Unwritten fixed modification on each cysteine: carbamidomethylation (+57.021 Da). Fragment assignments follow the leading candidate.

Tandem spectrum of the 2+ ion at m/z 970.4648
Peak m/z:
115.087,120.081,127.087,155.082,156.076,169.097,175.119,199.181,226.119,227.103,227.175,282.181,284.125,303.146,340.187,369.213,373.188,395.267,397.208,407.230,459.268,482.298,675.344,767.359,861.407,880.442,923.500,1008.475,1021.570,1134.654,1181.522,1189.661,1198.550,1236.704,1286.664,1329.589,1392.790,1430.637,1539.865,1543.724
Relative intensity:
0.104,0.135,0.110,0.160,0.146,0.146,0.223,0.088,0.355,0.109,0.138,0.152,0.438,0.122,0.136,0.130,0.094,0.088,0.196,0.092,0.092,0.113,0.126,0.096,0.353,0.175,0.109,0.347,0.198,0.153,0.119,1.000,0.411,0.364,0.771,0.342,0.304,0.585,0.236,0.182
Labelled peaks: y1 175.119, y4 459.268, y6 675.344, y8 861.407, y9 1008.475, y10 1198.550, y11 1329.589, y12 1430.637, y13 1543.724, b2 155.082, b3 284.125, b4 397.208, y10-NH3 1181.522, a2 127.087, a4 369.213, int(LL-CO) 199.181, int(PE) 227.103, int(LL) 227.175, int(PEL) 340.187, immonium F 120.081
Best hit: GPELLTMW[Trp->Kynurenin]FGESEANVR (strong, 90%)
Mods: oxidation to kynurenine on W8
Formula: C85H130N22O28S
Theoretical neutral mass: 1938.9146 Da
Precursor error: +0.2 ppm
Bond coverage: 11 of 16
Observed mass: 1938.915 Da

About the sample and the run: Species listed for the study: Spodoptera frugiperda and Trichoplusia ni. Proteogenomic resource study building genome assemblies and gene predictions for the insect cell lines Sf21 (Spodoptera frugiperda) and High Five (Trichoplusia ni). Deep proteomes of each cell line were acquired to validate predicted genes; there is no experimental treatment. The sample: strain: Sf21; material: cells; extract: tryptic peptides, high pH reversed-phase prefractionated; method: MaxQuant Andromeda peak list, HCD FTMS. The peptides result from digestion with trypsin. Multiply charged fragments may be listed at their singly charged m/z, since the data were charge-deconvoluted.